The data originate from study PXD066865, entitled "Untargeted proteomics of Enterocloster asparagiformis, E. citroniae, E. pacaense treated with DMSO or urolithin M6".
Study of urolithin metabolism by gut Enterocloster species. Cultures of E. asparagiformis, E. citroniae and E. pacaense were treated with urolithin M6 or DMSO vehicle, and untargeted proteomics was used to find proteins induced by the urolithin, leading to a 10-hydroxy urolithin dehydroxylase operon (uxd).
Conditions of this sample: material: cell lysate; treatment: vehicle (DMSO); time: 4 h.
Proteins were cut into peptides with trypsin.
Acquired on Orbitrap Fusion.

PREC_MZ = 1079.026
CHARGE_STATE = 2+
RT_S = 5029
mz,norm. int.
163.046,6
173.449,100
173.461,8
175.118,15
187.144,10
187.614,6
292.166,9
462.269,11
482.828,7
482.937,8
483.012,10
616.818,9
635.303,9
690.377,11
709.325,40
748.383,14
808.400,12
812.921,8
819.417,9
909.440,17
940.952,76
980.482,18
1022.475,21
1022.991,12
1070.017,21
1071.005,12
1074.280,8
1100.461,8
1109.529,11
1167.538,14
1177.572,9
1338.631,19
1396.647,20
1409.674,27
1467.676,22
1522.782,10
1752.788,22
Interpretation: not identified
Neutral mass: 2156.037 Da